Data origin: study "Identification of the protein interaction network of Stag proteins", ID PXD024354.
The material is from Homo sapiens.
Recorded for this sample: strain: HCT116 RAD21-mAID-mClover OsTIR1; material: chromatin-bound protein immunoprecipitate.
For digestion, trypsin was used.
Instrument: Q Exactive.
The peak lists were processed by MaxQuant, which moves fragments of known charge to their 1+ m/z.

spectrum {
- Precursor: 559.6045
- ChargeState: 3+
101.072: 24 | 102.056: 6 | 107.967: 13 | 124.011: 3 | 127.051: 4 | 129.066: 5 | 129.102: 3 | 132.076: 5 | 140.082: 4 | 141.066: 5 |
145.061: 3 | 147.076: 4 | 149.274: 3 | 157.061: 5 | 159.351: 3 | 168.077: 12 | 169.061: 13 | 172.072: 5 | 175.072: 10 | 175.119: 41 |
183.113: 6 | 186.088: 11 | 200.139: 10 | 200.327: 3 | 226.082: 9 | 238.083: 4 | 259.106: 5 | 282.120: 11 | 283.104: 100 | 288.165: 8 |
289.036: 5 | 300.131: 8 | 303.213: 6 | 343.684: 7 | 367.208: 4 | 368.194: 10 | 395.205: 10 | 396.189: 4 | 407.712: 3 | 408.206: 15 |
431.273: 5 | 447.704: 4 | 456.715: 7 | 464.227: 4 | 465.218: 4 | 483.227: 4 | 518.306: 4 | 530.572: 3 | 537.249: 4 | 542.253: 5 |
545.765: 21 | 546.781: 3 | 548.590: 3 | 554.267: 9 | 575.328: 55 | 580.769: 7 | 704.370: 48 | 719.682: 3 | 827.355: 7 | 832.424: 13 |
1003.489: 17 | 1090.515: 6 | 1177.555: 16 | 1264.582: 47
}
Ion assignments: 175.119 = y1, 303.213 = y2, 431.273 = y3, 518.306 = y4, 575.328 = y5, 288.165 = y5++, 704.370 = y6, 832.424 = y7, 1003.489 = y9, 1090.515 = y10, 545.765 = y10++, 1177.555 = y11, 1264.582 = y12, 186.088 = b2, 300.131 = b3, 343.684 = y6-H2O++, 407.712 = y7-H2O++, 408.206 = y7-NH3++, 465.218 = y8-NH3++, 537.249 = y10-NH3++, 580.769 = y11-NH3++, 168.077 = b2-H2O, 169.061 = b2-NH3, 282.120 = b3-H2O, 283.104 = b3-NH3, 395.205 = b4-H2O, 396.189 = b4-NH3, 483.227 = b5-NH3, 827.355 = b9-H2O, 101.072 = a1, 127.051 = int. SG-H2O, 145.061 = int. SG, 147.076 = int. SS-CO, 157.061 = int. SS-H2O, 172.072 = int. GN, 175.072 = int. SS, 259.106 = int. SGN, 102.056 = immonium E
Rank 1: QGNLSSSGNQEGSQKR, probability 99%
Elemental formula: C64H109N25O28
Theoretical neutral mass: 1675.7874 Da
Mass error: +2.6 ppm
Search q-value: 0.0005
Source protein: Filaggrin-2 (FLG2, Q5D862)
Protein's organism: Homo sapiens
Measured neutral mass: 1675.792 Da